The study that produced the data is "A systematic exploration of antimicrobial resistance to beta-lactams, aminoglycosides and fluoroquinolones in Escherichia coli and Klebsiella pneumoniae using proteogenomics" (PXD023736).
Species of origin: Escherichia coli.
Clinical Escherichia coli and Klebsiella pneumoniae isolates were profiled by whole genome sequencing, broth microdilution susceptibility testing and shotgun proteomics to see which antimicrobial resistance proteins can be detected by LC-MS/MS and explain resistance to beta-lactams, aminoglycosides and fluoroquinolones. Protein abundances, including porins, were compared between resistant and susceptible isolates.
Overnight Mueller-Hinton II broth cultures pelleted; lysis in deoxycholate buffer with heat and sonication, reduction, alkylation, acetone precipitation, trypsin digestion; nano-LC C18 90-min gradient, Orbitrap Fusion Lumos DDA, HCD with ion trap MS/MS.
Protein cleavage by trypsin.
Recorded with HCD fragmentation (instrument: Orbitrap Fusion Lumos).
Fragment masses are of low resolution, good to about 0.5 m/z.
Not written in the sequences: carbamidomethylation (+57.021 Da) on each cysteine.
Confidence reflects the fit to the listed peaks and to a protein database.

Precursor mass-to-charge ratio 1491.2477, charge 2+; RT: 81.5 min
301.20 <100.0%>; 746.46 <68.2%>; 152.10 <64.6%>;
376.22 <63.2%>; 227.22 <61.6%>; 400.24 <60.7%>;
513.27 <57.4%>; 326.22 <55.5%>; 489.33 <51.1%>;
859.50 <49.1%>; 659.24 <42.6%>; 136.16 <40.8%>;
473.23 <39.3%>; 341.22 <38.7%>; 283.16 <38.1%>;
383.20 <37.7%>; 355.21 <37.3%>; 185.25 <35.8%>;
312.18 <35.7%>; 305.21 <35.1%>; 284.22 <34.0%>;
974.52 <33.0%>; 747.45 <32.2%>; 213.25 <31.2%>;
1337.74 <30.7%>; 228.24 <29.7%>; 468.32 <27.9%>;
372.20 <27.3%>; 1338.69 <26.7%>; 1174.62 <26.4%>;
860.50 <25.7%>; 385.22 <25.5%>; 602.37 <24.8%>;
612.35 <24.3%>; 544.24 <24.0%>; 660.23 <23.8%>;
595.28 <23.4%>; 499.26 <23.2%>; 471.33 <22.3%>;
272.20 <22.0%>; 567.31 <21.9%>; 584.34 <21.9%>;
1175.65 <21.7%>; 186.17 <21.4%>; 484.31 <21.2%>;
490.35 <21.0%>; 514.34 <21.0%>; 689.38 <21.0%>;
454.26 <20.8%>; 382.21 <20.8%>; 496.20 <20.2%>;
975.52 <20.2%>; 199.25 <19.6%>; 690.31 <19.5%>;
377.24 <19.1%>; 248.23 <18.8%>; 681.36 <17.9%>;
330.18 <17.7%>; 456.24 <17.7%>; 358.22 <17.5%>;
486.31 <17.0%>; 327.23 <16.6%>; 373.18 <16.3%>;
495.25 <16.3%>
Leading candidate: IVQGDVPEVM[Oxidation]ADCTIYSLDIGSLLAGTK
Confidence: 99%
Other contenders: nothing close
Elemental formula: C129H213N31O45S2
Calculated monoisotopic mass: 2980.4773 Da
Neutral mass: 2980.481 Da
Order not shown by the fragments: I1-V2, G4-D5, P7-I15, S17-L18, T27-K28
Peak labels: imm. Y = 136.16; a2 = 185.25; b2 = 213.25; y2 = 248.23; y3 = 305.21; b3 = 341.22; y4-H2O = 358.22; y4 = 376.22; y4 M+1 = 377.24; y5-H2O = 471.33; y5 = 489.33; y5 M+1 = 490.35; b5-H2O = 495.25; b5-NH3 = 496.20; b5 = 513.27; b5 M+1 = 514.34; a6 or y6-H2O = 584.34; b6-NH3 = 595.28; y6 = 602.37; b6 = 612.35; a7 = 681.36; y7 = 689.38; y8 = 746.46; y8 M+1 = 747.45; y9 = 859.50; y9 M+1 = 860.50; y10 = 974.52; y10 M+1 = 975.52; y12 = 1174.62; y12 M+1 = 1175.65; y13 = 1337.74; y13 M+1 = 1338.69